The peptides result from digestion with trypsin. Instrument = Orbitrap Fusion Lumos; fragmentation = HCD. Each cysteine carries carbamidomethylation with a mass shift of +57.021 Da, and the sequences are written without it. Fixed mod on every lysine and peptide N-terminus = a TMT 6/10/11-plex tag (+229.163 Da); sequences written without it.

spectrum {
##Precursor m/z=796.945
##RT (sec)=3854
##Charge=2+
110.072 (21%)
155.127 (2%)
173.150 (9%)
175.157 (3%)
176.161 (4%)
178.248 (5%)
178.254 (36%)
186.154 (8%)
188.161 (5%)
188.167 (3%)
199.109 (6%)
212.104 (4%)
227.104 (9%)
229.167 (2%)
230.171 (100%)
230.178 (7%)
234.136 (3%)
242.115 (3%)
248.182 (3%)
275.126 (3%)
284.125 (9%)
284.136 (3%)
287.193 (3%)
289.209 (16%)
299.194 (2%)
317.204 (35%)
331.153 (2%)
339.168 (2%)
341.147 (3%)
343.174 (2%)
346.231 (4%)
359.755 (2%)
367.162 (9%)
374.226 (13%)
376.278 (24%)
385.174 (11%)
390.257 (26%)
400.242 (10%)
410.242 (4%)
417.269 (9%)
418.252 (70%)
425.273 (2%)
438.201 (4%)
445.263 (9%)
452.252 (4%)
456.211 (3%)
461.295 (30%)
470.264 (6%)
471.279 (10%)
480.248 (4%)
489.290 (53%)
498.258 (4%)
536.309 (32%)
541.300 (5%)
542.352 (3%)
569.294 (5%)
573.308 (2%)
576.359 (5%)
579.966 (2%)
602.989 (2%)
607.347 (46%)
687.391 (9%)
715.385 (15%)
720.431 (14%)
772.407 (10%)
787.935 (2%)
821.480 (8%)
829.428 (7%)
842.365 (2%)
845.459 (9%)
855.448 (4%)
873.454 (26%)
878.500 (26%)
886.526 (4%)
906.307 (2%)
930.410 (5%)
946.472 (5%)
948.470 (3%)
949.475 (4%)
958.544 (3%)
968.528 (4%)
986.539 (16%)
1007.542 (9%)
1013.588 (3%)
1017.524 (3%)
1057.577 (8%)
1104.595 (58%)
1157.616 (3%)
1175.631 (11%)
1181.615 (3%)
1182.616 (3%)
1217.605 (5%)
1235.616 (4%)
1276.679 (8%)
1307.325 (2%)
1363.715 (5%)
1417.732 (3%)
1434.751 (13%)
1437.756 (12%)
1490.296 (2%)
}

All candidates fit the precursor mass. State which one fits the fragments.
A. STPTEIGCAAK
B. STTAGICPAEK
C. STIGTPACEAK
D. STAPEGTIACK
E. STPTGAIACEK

D = STAPEGTIACK. Matched ions (b and y): 6 for A, 8 for B, 8 for C, 19 for D and 6 for E.

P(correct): 0.99
Annotated peaks: 199.109 [int(PE-CO)] | 227.104 [int(PE)] | 230.171 [cleaved tag] | 284.125 [int(PEG)] | 289.209 [a1] | 317.204 [b1] | 376.278 [y1] | 385.174 [int(PEGT)] | 390.257 [a2] | 400.242 [b2-H2O] | 418.252 [b2] | 461.295 [a3] | 471.279 [b3-H2O] | 489.290 [b3] | 498.258 [int(PEGTI)] | 536.309 [y2] | 569.294 [int(PEGTIA)] | 607.347 [y3] | 687.391 [a5] | 715.385 [b5] | 720.431 [y4] | 772.407 [b6] | 787.935 [prec-H2O(2+)] | 821.480 [y5] | 845.459 [a7] | 855.448 [b7-H2O] | 873.454 [b7] | 878.500 [y6] | 958.544 [a8] | 968.528 [b8-H2O] | 986.539 [b8] | 1007.542 [y7] | 1057.577 [b9] | 1104.595 [y8] | 1157.616 [y9-H2O] | 1175.631 [y9] | 1217.605 [b10] | 1276.679 [y10]